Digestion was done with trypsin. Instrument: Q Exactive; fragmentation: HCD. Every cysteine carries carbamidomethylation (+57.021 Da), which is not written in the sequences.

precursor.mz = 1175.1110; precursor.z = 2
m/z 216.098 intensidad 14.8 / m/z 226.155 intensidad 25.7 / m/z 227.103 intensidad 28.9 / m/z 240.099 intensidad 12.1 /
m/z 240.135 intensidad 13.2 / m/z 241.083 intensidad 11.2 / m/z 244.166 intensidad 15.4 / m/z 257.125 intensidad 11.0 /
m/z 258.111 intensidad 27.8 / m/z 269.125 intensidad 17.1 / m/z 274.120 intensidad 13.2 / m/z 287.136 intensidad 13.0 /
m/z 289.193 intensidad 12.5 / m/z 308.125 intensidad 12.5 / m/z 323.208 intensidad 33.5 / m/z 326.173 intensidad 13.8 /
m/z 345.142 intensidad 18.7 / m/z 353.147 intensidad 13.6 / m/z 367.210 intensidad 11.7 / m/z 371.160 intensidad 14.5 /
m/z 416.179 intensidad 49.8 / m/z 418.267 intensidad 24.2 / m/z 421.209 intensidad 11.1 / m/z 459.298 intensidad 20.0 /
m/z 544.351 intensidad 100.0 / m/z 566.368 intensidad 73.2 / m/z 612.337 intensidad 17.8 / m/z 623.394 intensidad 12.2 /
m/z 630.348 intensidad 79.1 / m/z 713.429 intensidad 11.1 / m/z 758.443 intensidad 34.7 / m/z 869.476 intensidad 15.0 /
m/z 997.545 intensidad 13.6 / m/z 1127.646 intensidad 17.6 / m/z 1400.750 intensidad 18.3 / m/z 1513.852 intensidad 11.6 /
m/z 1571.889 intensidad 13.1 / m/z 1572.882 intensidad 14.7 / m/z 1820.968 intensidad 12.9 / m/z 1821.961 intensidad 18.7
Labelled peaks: 418.267 y4, 630.348 y6 +PD, 758.443 y7 +K, 1127.646 y10 +LQQ, 1400.750 y12 +SW, 1513.852 y13 +L, 1820.968 y16 +SGY, 287.136 b3 +ASQ, 416.179 b4 +E, 612.337 y6-H2O, 869.476 y8-NH3, 269.125 b3-H2O, 308.125 SGY internal, 345.142 SQE internal, 371.160 PDGT internal, 421.209 ISGY internal, 1821.961 y16 isotope
Sequence: ASQEISGYLSWLQQKPDGTIK (very likely)
Modified residues: none
Precursor mass error: +2.6 ppm
Matched intensity: 43%
Stretches of unproven order: A1-Q3, S6-Y8, S10-W11, L12-Q14, P16-D17, G18-K21